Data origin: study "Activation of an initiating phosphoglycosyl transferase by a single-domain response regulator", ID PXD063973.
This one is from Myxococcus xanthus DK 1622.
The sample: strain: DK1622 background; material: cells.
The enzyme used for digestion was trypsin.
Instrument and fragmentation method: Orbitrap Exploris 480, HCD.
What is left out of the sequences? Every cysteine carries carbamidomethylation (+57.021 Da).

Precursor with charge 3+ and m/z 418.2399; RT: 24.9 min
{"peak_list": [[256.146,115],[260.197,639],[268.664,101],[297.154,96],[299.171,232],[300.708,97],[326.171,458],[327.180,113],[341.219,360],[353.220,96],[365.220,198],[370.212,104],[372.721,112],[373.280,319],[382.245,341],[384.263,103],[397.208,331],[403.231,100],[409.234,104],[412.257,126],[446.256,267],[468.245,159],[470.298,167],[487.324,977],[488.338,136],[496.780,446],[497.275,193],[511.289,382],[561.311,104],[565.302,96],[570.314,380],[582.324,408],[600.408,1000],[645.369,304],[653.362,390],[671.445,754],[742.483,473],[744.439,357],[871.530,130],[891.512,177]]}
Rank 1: IFTFVNKLDR
Reliability: 99%
Mods: none; Calculated monoisotopic mass: 1251.6976 Da; Precursor error: +0.2 ppm; Cleavages seen: 6 of 9; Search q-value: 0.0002; Termini: one end was not made by the enzyme; Stretches of unproven order: N6-K7, L8-R10
Peak labels:
y6++ 372.721
y3 403.231
y7++ 446.256
y8++ 496.780
y9-H2O++ 561.311
y9++ 570.314
y5 645.369
y6 744.439
y7 891.512